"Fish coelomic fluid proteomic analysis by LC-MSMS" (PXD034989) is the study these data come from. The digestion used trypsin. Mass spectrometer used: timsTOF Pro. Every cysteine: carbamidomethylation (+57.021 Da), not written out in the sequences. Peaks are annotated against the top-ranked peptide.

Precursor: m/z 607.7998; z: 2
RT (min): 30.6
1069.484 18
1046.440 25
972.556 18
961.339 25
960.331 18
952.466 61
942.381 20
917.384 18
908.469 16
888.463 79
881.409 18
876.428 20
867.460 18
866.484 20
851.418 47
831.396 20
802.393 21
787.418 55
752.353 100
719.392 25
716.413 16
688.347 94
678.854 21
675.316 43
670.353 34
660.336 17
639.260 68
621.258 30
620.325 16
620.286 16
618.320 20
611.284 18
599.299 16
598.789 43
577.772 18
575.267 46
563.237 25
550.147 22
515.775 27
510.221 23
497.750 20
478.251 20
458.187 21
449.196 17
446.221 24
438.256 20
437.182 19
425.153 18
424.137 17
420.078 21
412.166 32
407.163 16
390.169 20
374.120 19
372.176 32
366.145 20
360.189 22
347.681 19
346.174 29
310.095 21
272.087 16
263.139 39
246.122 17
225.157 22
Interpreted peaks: y4 (510.221); y5 (639.260); y6 (752.353); y7 (851.418); y8 (952.466); b2 (263.139); y5-CH4SO (575.267); y5-H2O (621.258); y6-CH4SO (688.347); y7-CH4SO (787.418); y8-CH4SO (888.463); b3-H2O (346.174); int(IEE) (372.176)
First choice: VYTVIEESM[Oxidation]K
Probability: 99%
Modifications: oxidation on M9; Monoisotopic mass: 1213.5900 Da; Share of listed intensity explained: 40%; Bonds covered: 5 of 9; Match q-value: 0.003; Order not fixed by the main ion series: V1-Y2, E7-K10